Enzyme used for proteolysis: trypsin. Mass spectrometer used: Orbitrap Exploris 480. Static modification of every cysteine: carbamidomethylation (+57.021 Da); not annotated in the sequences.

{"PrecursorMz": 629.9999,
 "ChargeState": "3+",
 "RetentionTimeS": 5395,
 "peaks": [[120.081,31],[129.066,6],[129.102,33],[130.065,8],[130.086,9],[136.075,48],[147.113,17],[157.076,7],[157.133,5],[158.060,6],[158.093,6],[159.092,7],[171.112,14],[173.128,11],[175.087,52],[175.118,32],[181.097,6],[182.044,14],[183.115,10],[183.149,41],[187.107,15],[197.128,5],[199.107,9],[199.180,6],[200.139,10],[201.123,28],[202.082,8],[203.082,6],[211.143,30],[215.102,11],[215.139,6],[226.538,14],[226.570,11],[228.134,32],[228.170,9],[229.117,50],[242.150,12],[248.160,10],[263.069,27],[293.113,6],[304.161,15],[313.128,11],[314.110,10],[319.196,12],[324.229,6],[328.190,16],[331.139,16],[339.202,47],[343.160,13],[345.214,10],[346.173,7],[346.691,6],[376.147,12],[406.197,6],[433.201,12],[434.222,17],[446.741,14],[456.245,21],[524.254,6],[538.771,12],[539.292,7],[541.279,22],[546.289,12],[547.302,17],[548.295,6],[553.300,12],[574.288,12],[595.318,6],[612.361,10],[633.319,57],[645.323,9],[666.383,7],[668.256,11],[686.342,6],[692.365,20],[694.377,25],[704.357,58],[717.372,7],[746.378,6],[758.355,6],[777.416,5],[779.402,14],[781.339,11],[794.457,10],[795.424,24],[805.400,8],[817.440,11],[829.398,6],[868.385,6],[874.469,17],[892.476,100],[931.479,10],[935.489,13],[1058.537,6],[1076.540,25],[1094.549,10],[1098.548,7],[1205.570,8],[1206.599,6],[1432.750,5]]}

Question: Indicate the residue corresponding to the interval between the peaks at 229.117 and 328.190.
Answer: Subtraction gives 99.073, which matches the residue mass of valine (V) (99.068).

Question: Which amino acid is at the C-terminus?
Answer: Lysine, K.

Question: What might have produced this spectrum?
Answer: {"IDVQPLQW(+15.99)PTFLDATK": "90%"}

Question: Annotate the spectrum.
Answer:
* 147.113 = y1
* 248.160 = y2
* 319.196 = y3
* 434.222 = y4
* 547.302 = y5
* 694.377 = y6
* 795.424 = y7
* 892.476 = y8
* 446.741 = y8++
* 1094.549 = y9
* 1432.750 = y12
* 229.117 = b2
* 328.190 = b3
* 456.245 = b4
* 553.300 = b5
* 666.383 = b6
* 129.102 = y1-H2O
* 130.086 = y1-NH3
* 874.469 = y8-H2O
* 538.771 = y9-H2O++
* 1205.570 = y10-NH3
* 777.416 = b7-NH3
* 1076.540 = b9-NH3
* 201.123 = a2
* 339.202 = int(QPL)
* 343.160 = int(DVQ)
* 346.173 = int(PTF)
* 541.279 = int(PLQW(+15.99))
* 574.288 = int(PTFLD)
* 645.323 = int(PTFLDA)
* 120.081 = F immonium
* 159.092 = W immonium

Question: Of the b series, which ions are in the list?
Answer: b2, b3, b4, b5 and b6.

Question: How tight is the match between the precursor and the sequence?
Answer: The expected m/z is 629.9999, making the error 0.0 ppm.